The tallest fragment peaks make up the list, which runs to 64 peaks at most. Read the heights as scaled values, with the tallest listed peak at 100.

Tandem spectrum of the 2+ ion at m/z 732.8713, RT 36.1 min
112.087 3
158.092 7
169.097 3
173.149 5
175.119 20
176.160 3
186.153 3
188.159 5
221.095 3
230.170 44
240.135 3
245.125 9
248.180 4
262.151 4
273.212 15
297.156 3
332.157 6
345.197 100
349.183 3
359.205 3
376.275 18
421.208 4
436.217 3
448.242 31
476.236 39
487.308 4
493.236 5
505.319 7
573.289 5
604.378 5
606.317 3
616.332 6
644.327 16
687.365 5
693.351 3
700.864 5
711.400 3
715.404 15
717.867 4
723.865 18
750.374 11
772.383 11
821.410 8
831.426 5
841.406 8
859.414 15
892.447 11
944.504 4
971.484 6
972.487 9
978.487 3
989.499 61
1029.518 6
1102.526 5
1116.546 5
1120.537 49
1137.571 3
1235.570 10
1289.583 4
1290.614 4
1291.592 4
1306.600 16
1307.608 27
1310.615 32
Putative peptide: [TMT6plex]-DMPAAGSLGSSSR
Confidence: near certain
PTMs: a TMT 6/10/11-plex tag on the N-terminus
Precursor error: +2.7 ppm
Explained intensity: 71%
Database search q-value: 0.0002
Neutral mass: 1463.728 Da
Residues whose order the peaks leave open: none
Peak assignments:
112.087 3 imm. R-NH3
158.092 7 y1-NH3
169.097 3 PA internal
173.149 5 ?
175.119 20 y1
176.160 3 ?
186.153 3 ?
188.159 5 ?
221.095 3 ?
230.170 44 tag ion
240.135 3 PAA internal
245.125 9 y2-NH3
248.180 4 ?
262.151 4 y2
273.212 15 ?
297.156 3 PAAG internal
332.157 6 y3-NH3
345.197 100 b1
349.183 3 y3
359.205 3 ?
376.275 18 ?
421.208 4 ?
436.217 3 y4
448.242 31 a2
476.236 39 b2
487.308 4 ?
493.236 5 y5
505.319 7 ?
573.289 5 b3
604.378 5 ?
606.317 3 y6
616.332 6 a4
644.327 16 b4
687.365 5 ?
693.351 3 y7
700.864 5 ?
711.400 3 ?
715.404 15 ?
717.867 4 ?
723.865 18 parent-H2O²⁺
750.374 11 y8
772.383 11 b6
821.410 8 y9
831.426 5 a7
841.406 8 b7-H2O
859.414 15 b7
892.447 11 y10
944.504 4 ?
971.484 6 y11-H2O
972.487 9 ?
978.487 3 ?
989.499 61 y11
1029.518 6 b9
1102.526 5 y12-H2O
1116.546 5 b10
1120.537 49 y12
1137.571 3 ?
1235.570 10 ?
1289.583 4 ?
1290.614 4 b12
1291.592 4 ?
1306.600 16 ?
1307.608 27 ?
1310.615 32 ?

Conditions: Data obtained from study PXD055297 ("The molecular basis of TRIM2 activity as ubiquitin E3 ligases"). The study covers Homo sapiens and Mus musculus. Recorded for this sample: method: TMT isobaric labelling, high pH reversed-phase fractionation, nanoLC-MS/MS DDA; fraction: fraction 7. Digestion enzyme: trypsin. These are HCD spectra.